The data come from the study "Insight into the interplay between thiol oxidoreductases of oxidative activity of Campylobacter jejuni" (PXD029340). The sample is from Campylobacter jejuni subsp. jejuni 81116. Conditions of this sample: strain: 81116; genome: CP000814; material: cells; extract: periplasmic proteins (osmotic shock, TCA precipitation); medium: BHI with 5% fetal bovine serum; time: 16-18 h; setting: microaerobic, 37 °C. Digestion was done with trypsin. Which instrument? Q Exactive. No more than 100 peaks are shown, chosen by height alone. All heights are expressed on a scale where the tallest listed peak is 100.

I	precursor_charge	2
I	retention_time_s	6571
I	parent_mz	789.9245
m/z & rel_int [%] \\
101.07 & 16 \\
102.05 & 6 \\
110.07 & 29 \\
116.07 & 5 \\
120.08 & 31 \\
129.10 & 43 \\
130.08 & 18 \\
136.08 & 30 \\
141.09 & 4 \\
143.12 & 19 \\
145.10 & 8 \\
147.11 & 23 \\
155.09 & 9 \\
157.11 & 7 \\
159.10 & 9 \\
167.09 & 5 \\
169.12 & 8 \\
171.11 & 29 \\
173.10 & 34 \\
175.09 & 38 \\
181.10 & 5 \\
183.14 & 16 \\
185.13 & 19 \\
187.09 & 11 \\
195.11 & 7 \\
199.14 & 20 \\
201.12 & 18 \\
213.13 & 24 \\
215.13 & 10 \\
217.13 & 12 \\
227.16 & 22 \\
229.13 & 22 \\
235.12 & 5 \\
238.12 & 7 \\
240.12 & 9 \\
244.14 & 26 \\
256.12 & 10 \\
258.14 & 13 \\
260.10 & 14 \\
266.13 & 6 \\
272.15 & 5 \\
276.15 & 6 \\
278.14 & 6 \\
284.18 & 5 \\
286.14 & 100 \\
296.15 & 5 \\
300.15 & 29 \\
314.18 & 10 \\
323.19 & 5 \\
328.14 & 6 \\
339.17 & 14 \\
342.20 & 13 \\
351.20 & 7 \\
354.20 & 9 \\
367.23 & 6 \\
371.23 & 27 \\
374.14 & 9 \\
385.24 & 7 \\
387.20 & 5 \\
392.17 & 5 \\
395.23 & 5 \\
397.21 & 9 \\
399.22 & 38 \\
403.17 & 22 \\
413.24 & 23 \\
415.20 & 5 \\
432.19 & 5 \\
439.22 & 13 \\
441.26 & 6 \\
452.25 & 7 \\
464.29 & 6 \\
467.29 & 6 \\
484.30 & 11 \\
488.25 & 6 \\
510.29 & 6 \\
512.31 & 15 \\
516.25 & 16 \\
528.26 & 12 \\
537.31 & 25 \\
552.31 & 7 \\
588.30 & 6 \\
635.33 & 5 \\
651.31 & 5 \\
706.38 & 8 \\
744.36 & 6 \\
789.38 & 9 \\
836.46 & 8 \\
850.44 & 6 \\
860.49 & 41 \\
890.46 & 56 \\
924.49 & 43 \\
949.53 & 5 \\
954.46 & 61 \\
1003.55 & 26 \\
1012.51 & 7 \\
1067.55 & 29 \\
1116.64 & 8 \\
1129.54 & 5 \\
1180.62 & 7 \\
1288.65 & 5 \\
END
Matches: {"VADLILPSAM(+15.99)IYEK": "99%"}
Modified residues: oxidation on M10
Calculated monoisotopic mass: 1577.8375 Da
Mass error: -1.9 ppm
Share of listed intensity explained: 35%
Cleavages seen: 7 of 13
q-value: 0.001
Assignments: 136.08 is Y immonium | 143.12 is a2 | 276.15 is y2 | 286.14 is b3 | 300.15 is ADL internal | 342.20 is DLI internal | 371.23 is a4 | 399.22 is b4 | 403.17 is PSAM(+15.99) internal | 439.22 is y3 | 512.31 is b5 | 516.25 is PSAM(+15.99)I internal | 552.31 is y4 | 890.46 is y8-CH4SO | 954.46 is y8 | 1003.55 is y9-CH4SO | 1067.55 is y9 | 1116.64 is y10-CH4SO | 1180.62 is y10